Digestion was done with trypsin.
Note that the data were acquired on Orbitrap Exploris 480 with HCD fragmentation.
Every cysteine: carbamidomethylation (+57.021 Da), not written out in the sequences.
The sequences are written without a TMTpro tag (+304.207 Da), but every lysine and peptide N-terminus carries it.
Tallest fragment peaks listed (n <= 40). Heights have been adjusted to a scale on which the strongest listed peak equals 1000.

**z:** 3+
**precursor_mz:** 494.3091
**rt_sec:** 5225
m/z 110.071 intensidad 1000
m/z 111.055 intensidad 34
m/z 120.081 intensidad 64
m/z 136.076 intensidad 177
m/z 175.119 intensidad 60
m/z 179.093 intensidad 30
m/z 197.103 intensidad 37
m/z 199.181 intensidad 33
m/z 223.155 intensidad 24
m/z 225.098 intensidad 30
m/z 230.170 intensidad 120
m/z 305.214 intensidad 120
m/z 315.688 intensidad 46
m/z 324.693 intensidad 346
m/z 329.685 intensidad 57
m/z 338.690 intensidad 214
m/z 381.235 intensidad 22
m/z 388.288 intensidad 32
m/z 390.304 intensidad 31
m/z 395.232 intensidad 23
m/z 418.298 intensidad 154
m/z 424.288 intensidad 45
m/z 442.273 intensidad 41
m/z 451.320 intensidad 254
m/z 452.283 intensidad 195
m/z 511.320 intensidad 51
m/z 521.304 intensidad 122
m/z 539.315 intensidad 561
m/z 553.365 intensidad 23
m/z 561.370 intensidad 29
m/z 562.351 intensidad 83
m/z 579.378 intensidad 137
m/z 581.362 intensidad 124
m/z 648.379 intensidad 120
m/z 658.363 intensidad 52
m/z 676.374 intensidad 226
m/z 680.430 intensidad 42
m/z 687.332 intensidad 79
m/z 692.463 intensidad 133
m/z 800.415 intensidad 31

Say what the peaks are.
immonium H = 110.071, immonium F = 120.081, SH-CO internal = 197.103, SH internal = 225.098, intact tag = 305.214, b3-H2O^2 = 329.685, b3^2 = 338.690, b4^2 = 395.232, a1 = 424.288, y1 = 451.320, b1 = 452.283, a2 = 511.320, b2-H2O = 521.304, b2 = 539.315, y2-H2O = 561.370, y2-NH3 = 562.351, y2 = 579.378, a3 = 648.379, b3-H2O = 658.363, b3 = 676.374, y3 = 692.463

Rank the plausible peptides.
FSHILQK
Posterior probability: 0.99
Could also be: none